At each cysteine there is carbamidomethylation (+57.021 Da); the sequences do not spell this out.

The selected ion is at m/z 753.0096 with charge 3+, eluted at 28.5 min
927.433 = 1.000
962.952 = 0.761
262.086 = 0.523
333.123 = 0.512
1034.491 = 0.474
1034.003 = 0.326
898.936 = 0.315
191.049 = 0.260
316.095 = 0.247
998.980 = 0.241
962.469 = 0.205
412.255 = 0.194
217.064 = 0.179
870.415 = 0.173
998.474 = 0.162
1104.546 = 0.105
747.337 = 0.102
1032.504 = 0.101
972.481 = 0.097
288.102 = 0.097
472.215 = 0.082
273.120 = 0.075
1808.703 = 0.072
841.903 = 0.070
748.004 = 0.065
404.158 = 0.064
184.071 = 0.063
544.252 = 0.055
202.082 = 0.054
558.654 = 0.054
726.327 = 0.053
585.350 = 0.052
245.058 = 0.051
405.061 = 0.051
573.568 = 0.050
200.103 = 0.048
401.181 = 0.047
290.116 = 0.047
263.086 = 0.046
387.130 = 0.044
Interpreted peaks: y6 = 585.350, y11 = 972.481, y18++ = 841.903, y19++ +G = 870.415, y20++ +G = 898.936, y21++ +G = 927.433, y22++ +A = 962.952, y23++ +A = 998.474, y24++ +A = 1034.003, b1 +[+43.0058]-M[+15.9949] = 191.049, b2 +A = 262.086, b3 +A = 333.123, b4 +A = 404.158, precursor-NH3+++ = 747.337, GGS-H2O internal = 184.071, AAG internal = 200.103, GGS internal = 202.082, y23++ 13C = 998.980
Top hit: [+43.0058]-M[+15.9949]AAAGGGGGGGRYYGGGSEGGRAPK
Probability: 90%
Share of listed intensity explained: 67%
Bond coverage: 9 of 24
Source protein: Heterogeneous nuclear ribonucleoprotein L (HNRNPL, P14866)
Residues: 35-59
Species: Homo sapiens
Neutral mass: 2256.007 Da
Residues the ladder does not order: G8-Y14, G15-E19, G20-K25

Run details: The biological material was derived from Homo sapiens. Sample details: strain: U2OS; treatment: hydroxyurea; time: 2 h; extract: His10-SUMO-2 conjugate purification (denaturing). Protein digestion was performed with trypsin. Acquired with HCD fragmentation.